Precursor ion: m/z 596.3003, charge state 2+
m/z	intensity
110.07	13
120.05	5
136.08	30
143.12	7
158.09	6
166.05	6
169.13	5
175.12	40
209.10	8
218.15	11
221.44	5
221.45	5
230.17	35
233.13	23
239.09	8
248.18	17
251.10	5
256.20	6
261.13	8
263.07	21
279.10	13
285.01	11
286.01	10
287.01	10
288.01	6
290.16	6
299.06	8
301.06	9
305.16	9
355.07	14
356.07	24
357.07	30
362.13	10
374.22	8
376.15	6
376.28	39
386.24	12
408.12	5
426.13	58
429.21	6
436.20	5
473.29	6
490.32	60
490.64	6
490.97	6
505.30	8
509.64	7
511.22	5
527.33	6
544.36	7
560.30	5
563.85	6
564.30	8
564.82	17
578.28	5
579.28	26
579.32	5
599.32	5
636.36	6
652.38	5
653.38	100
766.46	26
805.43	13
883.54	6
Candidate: YDM[Oxidation]IYNK[TMT6plex] (prob. 0.99)
Modified residues: oxidation on M3 and a TMT 6/10/11-plex tag on K7 | Calculated mass: 1190.5845 Da | Mass error: +1.3 ppm | Share of listed intensity explained: 45% | Cleavages seen: 5 of 6 | Species: Oceanidesulfovibrio marinus | Neutral mass: 1190.586 Da | Residues the ladder does not order: Y1-D2
Peak annotations:
- imm. Y, 136.08
- intact tag, 230.17
- a2, 251.10
- b2, 279.10
- b3-CH4SO, 362.13
- internal DM[Oxidation]I, 376.15
- y1, 376.28
- b3-H2O, 408.12
- b3, 426.13
- y2-NH3, 473.29
- y2, 490.32
- precursor-CH4SO++, 564.30
- y3-NH3, 636.36
- y3, 653.38
- y4, 766.46

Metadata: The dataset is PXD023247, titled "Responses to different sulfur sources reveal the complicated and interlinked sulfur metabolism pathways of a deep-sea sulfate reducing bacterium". Sample organism: Oceanidesulfovibrio marinus. Sample details: run type: fraction series; strain: CS1; material: cells. Digestion: trypsin. Spectra from Q Exactive Plus, fragmentation method HCD.